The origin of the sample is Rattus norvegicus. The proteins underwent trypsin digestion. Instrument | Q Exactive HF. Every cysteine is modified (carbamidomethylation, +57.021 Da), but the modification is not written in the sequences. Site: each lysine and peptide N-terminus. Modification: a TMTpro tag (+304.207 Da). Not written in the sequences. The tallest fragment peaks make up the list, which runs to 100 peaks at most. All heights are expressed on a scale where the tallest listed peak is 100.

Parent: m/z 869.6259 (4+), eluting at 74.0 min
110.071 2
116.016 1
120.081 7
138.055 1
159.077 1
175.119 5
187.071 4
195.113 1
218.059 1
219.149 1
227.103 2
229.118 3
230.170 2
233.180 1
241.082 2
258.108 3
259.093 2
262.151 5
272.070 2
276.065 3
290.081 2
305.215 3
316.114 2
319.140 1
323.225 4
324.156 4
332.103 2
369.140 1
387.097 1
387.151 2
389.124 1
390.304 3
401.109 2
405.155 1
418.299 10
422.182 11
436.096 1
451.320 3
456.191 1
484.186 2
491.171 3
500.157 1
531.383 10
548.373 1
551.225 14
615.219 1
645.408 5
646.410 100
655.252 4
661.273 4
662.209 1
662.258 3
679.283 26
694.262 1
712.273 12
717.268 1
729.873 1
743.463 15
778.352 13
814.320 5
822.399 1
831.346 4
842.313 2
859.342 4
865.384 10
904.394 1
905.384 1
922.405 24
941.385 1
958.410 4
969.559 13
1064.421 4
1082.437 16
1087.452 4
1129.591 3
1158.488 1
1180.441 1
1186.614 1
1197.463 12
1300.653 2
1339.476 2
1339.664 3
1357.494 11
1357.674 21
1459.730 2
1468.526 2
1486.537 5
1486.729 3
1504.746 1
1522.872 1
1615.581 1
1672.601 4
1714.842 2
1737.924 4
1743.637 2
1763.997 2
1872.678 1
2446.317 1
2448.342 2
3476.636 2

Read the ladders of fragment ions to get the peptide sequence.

The 4+ precursor ion, m/z 869.6259, has neutral mass 3474.474 Da.

y series (read from the C-terminus; start 19.018, water plus a proton):
y1 175.119: +156.101 = R
y2 262.151: +87.032 = S
y3 422.182: +160.031 = C(+57.02)
y4 551.225: +129.043 = E
y5 679.283: +128.058 = Q
y6 778.352: +99.069 = V
y7 865.384: +87.032 = S
y8 922.405: +57.021 = G
y9 1082.437: +160.032 = C(+57.02)
y10 1197.463: +115.026 = D
y11 1357.494: +160.031 = C(+57.02)
y12 1486.537: +129.043 = E
y13 1615.581: +129.044 = E
y14 1672.601: +57.020 = G
y15 1743.637: +71.036 = A
y16 1872.678: +129.041 = E
From the final y ion to the full peptide (MH+): 1602.80 = a stretch of undetermined residues

b ladder, read from the N-terminal end, beginning with a proton (1.007):
b1 418.299: +417.292 = L/I with the terminal +304.21
b2 531.383: +113.084 = L/I
b3 646.410: +115.027 = D
b4 743.463: +97.053 = P
b6 969.559: +226.096 = tentatively E + P, order unknown
b7 1129.591: +160.032 = C(+57.02)
b8 1186.614: +57.023 = G
b9 1300.653: +114.039 = N
b10 1357.674: +57.021 = G
b11 1504.746: +147.072 = F

The complement of y 1872.678 lies 99.07 from b 1504.746: V

From these steps alone: LLDP<gap 226.096>CGNGFVEAGEECDCGSVQECSR. Each L may be isoleucine.

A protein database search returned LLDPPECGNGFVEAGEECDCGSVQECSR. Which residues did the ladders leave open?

PE accounts for the 226.096 gap (calc. 226.095).
Calculated mass 3474.476 Da; observed 3474.474 Da.

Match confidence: very high
Explained peaks: 175.119: y1 +R | 262.151: y2 +S | 422.182: y3 +C | 551.225: y4 +E | 679.283: y5 +Q | 778.352: y6 +V | 865.384: y7 +S | 922.405: y8 +G | 1082.437: y9 +C | 1197.463: y10 +D | 1357.494: y11 +C | 1486.537: y12 +E | 1615.581: y13 +E | 1672.601: y14 +G | 1743.637: y15 +A | 1872.678: y16 +E | 418.299: b1 +L | 531.383: b2 +L | 646.410: b3 +D | 743.463: b4 +P | 969.559: b6 +PE | 1129.591: b7 +C | 1186.614: b8 +G | 1300.653: b9 +N | 1357.674: b10 +G | 1504.746: b11 +F | 405.155: y3-NH3 | 661.273: y5-H2O | 662.258: y5-NH3 | 904.394: y8-H2O | 905.384: y8-NH3 | 1064.421: y9-H2O | 1180.441: y10-NH3 | 1339.476: y11-H2O | 1468.526: y12-H2O | 1339.664: b10-H2O | 1486.729: b11-H2O | 1714.842: b13-H2O | 390.304: a1 | 159.077: internal GE-CO | 187.071: internal GE | 195.113: internal PP | 218.059: internal CG | 227.103: internal PE | 229.118: internal LD | 241.082: internal EE-H2O | 258.108: internal QE | 259.093: internal EE | 272.070: internal EC-H2O | 276.065: internal CD | 290.081: internal EC | 316.114: internal GEE | 319.140: internal NGF | 324.156: internal PPE | 332.103: internal CGN | 387.151: internal EAGE | 389.124: internal CGNG | 436.096: internal CDC | 484.186: internal PPEC | 615.219: internal PECGNG | 655.252: internal PPECGN | 120.081: Imm-F | 305.215: tag ion